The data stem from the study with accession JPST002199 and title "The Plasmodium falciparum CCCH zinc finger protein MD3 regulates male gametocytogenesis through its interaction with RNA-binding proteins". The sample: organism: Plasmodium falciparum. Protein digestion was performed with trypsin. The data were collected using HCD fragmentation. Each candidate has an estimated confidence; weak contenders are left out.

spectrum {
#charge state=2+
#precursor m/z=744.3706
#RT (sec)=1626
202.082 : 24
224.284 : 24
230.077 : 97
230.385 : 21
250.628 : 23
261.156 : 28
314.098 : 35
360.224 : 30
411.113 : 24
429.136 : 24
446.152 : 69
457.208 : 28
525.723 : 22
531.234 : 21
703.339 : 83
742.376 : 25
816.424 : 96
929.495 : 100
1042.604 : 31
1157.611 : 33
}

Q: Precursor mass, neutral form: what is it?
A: 1486.727 Da, which is the difference m/z − 1.00728 multiplied by 2.

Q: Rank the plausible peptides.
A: NDTDILINNDVNK (99%)

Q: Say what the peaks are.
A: 261.16 is y2 | 360.22 is y3 | 703.34 is y6 | 816.42 is y7 | 929.50 is y8 | 1157.61 is y10 | 230.08 is b2 | 446.15 is b4 | 314.10 is b3-NH3 | 202.08 is a2 | 457.21 is internal INND

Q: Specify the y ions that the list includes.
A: y2, y3, y6, y7, y8 and y10.

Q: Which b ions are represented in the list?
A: b2 and b4.

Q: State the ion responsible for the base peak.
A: For m/z 929.495, the assignment is y8: the last 8 residues (LINNDVNK), charge 1+.